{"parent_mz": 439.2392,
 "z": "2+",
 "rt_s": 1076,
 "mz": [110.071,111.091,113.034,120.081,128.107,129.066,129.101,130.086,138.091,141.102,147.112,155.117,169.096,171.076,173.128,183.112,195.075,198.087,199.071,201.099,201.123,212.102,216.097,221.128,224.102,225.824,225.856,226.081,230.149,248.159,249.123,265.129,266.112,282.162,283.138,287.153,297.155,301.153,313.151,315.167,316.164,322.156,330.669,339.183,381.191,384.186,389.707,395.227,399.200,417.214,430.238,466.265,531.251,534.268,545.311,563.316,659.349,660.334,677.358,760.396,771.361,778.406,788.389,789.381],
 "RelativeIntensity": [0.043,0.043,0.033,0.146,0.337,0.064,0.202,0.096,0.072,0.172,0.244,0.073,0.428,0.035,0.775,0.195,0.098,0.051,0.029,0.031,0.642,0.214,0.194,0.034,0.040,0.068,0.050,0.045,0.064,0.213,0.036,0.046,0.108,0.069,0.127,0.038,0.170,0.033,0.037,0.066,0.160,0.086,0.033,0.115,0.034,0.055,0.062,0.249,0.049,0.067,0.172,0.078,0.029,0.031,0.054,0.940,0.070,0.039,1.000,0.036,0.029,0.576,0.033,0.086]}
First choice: VTNPAFTK
Confidence: 0.99
PTMs: none; Formula: C40H64N10O12; Monoisotopic mass: 876.4705 Da; Intensity explained: 83%; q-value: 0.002; Protein's organism: Homo sapiens; Residues the ladder does not order: none
Peak identities: y1 147.112, y2 248.159, y3 395.227, y4 466.265, y5 563.316, y5 2+ 282.162, y6 677.358, y6 2+ 339.183, y7 778.406, y7 2+ 389.707, b2 201.123, b3 315.167, y1-H2O 129.101, y1-NH3 130.086, y2-H2O 230.149, y5-H2O 545.311, y6-H2O 659.349, y6-NH3 660.334, y6-NH3 2+ 330.669, y7-H2O 760.396, y7-NH3 2+ 381.191, b2-H2O 183.112, b3-H2O 297.155, a2 173.128, p-H2O 2+ 430.238, int. PA-CO 141.102, int. PA 169.096, int. TN-H2O 198.087, int. NP 212.102, int. TN 216.097, int. FT-CO 221.128, int. FT 249.123, int. NPA 283.138, int. TNP 313.151, int. PAF 316.164, int. TNPA 384.186, int. PAFT 417.214, Imm-F 120.081

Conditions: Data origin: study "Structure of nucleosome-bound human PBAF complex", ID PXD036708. Source species: Homo sapiens. The sample: strain: Expi293F; material: purified recombinant PBAF complex bound to acetylated nucleosome; treatment: DSS cross-linking with ADP-BeF3. Cleavage enzyme: trypsin. Fragmentation: HCD; instrument: Q Exactive.